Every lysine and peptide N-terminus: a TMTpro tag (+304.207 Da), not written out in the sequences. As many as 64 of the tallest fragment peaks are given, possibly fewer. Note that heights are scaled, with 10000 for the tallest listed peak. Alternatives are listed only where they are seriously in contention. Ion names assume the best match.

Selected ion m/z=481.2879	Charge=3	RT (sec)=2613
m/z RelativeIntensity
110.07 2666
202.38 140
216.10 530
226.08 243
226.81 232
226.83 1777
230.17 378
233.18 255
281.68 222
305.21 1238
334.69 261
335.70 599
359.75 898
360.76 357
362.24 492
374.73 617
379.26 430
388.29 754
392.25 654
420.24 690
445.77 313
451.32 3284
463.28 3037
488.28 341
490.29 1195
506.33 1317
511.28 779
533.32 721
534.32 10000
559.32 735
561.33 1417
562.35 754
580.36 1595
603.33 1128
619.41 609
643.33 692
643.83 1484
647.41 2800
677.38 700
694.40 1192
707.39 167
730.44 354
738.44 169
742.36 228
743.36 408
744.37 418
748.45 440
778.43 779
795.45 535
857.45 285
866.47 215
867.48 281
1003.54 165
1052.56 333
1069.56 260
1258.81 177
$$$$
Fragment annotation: [(451.32, "y_1"), (580.36, "y_2"), (694.40, "y_3"), (795.45, "y_4"), (490.29, "y_6++"), (392.25, "b_1"), (463.28, "b_2"), (534.32, "b_3"), (647.41, "b_4"), (748.45, "b_5"), (562.35, "y_2-H2O"), (281.68, "y_2-H2O++"), (677.38, "y_3-NH3"), (778.43, "y_4-NH3"), (730.44, "b_5-H2O"), (506.33, "a_3"), (619.41, "a_4"), (216.10, "TN internal"), (305.21, "cleaved tag")]
First choice: SAAITNEK
Estimated probability: 0.99
Modified residues: only the fixed ones
Formula: C50[13C]14H110N12[15N]4O20
Precursor error: -1.0 ppm
Share of listed intensity explained: 59%
Backbone bonds with an ion: 7 of 7
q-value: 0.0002
Protein match: Fumarate hydratase class II (fumC, Q6MNE0)
Organism: Bdellovibrio bacteriovorus

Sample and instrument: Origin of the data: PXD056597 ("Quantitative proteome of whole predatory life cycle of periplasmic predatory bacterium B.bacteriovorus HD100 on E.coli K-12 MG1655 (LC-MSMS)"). The sample was sourced from Bdellovibrio bacteriovorus HD100. Recorded for this sample: strain: HD100 and K-12 MG1655; material: cell pellet; genotype: wild type; medium: Ca/HEPES buffer. The digest was prepared with trypsin. The experiment used Orbitrap Fusion Lumos as its mass spectrometer.